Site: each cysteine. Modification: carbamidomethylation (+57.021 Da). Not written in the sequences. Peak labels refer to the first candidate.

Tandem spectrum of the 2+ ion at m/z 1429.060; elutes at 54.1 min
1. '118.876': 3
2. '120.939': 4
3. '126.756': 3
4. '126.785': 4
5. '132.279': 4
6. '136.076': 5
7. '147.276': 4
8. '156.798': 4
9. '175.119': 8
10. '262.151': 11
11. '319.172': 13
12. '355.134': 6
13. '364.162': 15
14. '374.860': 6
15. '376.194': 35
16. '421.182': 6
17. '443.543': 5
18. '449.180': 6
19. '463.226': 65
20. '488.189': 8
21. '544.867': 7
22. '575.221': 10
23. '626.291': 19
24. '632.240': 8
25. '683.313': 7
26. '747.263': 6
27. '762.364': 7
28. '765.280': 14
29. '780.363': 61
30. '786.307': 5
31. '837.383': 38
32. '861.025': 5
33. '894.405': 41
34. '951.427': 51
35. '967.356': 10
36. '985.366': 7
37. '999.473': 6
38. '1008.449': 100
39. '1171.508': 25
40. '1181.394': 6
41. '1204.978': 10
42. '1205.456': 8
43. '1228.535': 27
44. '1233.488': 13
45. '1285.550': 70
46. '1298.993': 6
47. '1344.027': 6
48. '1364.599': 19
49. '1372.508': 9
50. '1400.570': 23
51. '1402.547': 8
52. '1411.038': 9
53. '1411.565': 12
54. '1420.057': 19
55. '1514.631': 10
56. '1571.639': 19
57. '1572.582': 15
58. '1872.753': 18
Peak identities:
* 175.12 = y1
* 262.15 = y2
* 319.17 = y3
* 376.19 = y4
* 463.23 = y5
* 626.29 = y6
* 683.31 = y7
* 780.36 = y8
* 837.38 = y9
* 894.41 = y10
* 951.43 = y11
* 1008.45 = y12
* 1171.51 = y13
* 1228.54 = y14
* 1285.55 = y15
* 1400.57 = y16
* 1514.63 = y17
* 1571.64 = y18
* 1872.75 = y21
* 1204.98 = y27^2+
* 1233.49 = y28^2+
* 449.18 = b6
* 765.28 = b10
* 985.37 = b12
* 1572.58 = b18
* 488.19 = b7-H2O
* 575.22 = b8-H2O
* 632.24 = b9-H2O
* 747.26 = b10-H2O
* 967.36 = b12-H2O
* 421.18 = a6
* 1420.06 = prec-H2O^2+
* 136.08 = immonium Y
Peptide call: GGGGYGGSGDGYN(-nh3)GFGNDGGYGGGGPGYSGGSR, 70%
Neutral mass: 2856.105 Da

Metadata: Source organism: Homo sapiens. Sample details: strain: IM-9; material: cells; genotype: overexpression of HA-PTTG1; treatment: anti-HA immunoprecipitation (bait HA-PTTG1); extract: anti-HA agarose immunoprecipitate, SDS-PAGE gel bands. Proteolysis: trypsin. Acquisition details: instrument LTQ Orbitrap, fragmentation HCD.